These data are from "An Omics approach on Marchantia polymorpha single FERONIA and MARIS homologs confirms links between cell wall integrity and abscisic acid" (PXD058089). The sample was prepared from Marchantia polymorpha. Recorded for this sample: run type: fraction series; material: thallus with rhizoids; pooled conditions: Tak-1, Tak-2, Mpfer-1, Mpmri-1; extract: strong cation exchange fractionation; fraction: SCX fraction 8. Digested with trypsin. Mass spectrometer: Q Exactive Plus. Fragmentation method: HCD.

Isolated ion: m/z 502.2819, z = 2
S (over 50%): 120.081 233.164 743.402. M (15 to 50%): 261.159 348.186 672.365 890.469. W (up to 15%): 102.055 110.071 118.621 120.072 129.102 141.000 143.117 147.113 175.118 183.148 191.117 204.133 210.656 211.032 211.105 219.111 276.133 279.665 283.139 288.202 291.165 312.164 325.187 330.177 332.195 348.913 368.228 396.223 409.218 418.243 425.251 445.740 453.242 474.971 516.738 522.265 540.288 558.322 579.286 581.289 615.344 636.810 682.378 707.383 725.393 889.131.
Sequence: IFAGGPIGSGK (firm, 99%)
Mods: none
Chemical formula: C46H74N12O13
Calculated monoisotopic mass: 1002.5498 Da
Matched intensity: 91%
Bond coverage: 9 of 10
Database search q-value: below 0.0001
Organism: Marchantia polymorpha
Observed mass: 1002.549 Da
Stretches of unproven order: P6-I7
Assignments:
743.402  y9
233.164  a2
120.081  imm. F
672.365  y8
261.159  b2
890.469  y10
348.186  y4
615.344  y7
558.322  y6
191.117  int(FA-CO)
219.111  int(FA)
291.165  y3
725.393  y9-H2O
332.195  b3
129.102  y1-H2O
204.133  y2
279.665  y6++
445.740  y10++
330.177  y4-H2O
147.113  y1
283.139  int(AGGP)
325.187  int(GGPI)
276.133  int(FAG)